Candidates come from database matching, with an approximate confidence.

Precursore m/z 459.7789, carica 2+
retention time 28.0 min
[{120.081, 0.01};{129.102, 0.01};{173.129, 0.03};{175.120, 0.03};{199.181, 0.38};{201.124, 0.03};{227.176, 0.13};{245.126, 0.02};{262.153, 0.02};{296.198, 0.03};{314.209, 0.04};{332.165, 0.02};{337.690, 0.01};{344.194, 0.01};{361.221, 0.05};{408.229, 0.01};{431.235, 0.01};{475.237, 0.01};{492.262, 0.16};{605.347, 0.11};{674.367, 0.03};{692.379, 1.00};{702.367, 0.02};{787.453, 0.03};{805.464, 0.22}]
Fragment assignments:
175.120,y1
262.153,y2
361.221,y3
492.262,y4
605.347,y5
692.379,y6
805.464,y7
227.176,b2
314.209,b3
245.126,y2-NH3
344.194,y3-NH3
475.237,y4-NH3
674.367,y6-H2O
337.690,y6-H2O²⁺
787.453,y7-H2O
296.198,b3-H2O
199.181,a2
173.129,internal LS-CO
201.124,internal LS
332.165,internal SLM
431.235,internal SLMV
Sequence: ILSLMVSR, 99%
PTMs: none | Bonds covered: 7 of 7 | Protein: Transcription termination/antitermination protein NusG (nusG, A0A4P6HJ88) | Protein positions: 117-124 | Measured neutral mass: 917.543 Da

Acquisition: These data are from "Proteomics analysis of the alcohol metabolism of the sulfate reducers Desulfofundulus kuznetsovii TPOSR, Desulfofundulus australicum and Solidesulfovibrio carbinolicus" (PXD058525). Recorded for this sample: material: cells; genotype: wild type; treatment: electron donor: methanol; dose: 20 mM; medium: sulfate basal medium with cobalt and vitamin B12; time: mid-exponential phase. Cleavage enzyme: trypsin. Fragmentation by HCD; spectra measured on Orbitrap Exploris 480.